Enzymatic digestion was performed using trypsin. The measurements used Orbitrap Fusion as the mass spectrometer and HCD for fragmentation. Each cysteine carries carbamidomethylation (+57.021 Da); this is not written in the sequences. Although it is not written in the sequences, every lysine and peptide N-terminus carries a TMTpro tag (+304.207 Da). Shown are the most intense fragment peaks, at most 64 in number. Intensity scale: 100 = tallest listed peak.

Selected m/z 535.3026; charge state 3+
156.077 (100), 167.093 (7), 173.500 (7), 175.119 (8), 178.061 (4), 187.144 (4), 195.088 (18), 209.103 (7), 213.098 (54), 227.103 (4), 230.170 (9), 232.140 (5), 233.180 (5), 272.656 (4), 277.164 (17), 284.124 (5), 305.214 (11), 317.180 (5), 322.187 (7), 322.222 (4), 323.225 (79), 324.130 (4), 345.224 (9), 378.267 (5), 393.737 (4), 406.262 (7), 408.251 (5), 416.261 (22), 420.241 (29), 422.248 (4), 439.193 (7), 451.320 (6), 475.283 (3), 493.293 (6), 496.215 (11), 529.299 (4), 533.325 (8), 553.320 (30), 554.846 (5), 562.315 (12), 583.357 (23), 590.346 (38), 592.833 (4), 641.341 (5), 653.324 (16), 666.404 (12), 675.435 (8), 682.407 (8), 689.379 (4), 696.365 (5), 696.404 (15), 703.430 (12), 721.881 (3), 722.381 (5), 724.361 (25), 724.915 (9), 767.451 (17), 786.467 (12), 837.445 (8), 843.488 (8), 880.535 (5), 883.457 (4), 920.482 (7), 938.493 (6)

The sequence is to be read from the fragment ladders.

The precursor, m/z 535.3026 with charge state 3+, has neutral mass 1602.886 Da.

y series read C-terminus first; origin at water plus a proton (19.018):
y1 175.119: +156.101 = R
y2 232.140: +57.021 = G
y3 345.224: +113.084 = L/I
y4 416.261: +71.037 = A
y5 553.320: +137.059 = H
y6 666.404: +113.084 = L/I
y7 767.451: +101.047 = T
y8 880.535: +113.084 = L/I
Difference between MH+ and the last y ion: 723.36 = a stretch of undetermined residues

b ions read from the N-terminal end; the starting point is a proton (1.007):
b1 406.262: +405.255 = T with the terminal +304.21
b2 493.293: +87.031 = S
b3 653.324: +160.031 = C(+57.02)
b4 724.361: +71.037 = A
b5 837.445: +113.084 = L/I
b6 938.493: +101.048 = T

TSCALTIHAIGR, calculated mass 1602.884 Da, is the peptide that was matched. The steps do not tell L from I, so the letters chosen there are not shown by the ladders.

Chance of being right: 0.99
Labelled peaks: y5 (553.320) | b4 (724.361) | y4 (416.261) | y5^2 (277.164) | y7 (767.451) | b3 (653.324) | y6 (666.404) | cleaved tag (305.214) | y3 (345.224) | y1 (175.119) | b5 (837.445) | IHA internal (322.187) | b1 (406.262) | b6-18 (920.482) | b2 (493.293) | b6 (938.493) | a1 (378.267) | y8 (880.535) | y2 (232.140) | a4 (696.365) | precursor-18^3 (529.299) | b2-18 (475.283)